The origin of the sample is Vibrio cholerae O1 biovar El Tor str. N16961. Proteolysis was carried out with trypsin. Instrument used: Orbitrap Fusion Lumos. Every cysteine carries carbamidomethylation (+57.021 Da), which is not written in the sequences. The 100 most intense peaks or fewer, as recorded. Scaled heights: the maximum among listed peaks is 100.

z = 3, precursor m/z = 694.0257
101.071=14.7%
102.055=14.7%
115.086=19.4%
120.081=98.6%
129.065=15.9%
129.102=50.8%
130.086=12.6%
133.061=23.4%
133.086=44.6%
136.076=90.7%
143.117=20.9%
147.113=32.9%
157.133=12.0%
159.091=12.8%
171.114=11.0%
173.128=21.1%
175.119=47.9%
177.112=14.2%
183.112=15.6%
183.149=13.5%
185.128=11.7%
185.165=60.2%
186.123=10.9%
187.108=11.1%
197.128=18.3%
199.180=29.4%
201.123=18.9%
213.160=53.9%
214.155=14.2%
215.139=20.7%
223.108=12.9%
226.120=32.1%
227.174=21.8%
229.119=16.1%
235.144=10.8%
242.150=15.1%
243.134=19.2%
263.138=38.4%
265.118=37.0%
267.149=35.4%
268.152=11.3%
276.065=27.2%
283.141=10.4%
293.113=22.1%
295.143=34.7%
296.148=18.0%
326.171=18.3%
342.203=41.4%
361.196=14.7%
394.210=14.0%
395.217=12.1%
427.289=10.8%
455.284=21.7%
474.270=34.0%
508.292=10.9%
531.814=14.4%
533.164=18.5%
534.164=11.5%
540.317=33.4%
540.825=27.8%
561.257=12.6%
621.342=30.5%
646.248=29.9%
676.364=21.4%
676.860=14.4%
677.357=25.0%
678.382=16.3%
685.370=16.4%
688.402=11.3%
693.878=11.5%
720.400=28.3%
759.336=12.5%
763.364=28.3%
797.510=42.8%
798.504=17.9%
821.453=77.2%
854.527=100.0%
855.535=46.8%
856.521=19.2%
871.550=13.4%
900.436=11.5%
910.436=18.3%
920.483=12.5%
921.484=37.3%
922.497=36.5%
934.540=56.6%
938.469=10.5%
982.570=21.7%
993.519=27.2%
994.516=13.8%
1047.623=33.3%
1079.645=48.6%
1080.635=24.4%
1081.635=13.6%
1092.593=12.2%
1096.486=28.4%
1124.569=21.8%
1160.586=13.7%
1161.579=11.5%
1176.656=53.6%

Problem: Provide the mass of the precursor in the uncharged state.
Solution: Taking the proton mass 1.00728 off the m/z and then multiplying by 3 gives 2079.055 Da.

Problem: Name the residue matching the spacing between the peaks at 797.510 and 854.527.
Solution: The observed gap, 57.017, agrees with the residue mass of glycine (G), 57.021.

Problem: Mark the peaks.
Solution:
175.119,y1
361.196,y2
797.510,y6
854.527,y7
982.570,y8
1079.645,y9
540.317,y9^2
276.065,b2
533.164,b4
646.248,b5
759.336,b6
531.814,y9-NH3^2
1176.656,y10-NH3
101.071,imm. Q
102.055,imm. E
159.091,imm. W
534.164,b4 isotope
855.535,y7 isotope

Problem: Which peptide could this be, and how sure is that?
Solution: DCEQLLAGNPQGPLLLWR
How sure: 99%
Further peaks fit a co-eluting peptide: LVEILTVFGAAQK/2 at m/z 694.91, with y1 147.113, b2 213.160, b3 342.203, b4 455.284, y5 474.270, y7 720.400, y8 821.453, y9 934.540, y10 1047.623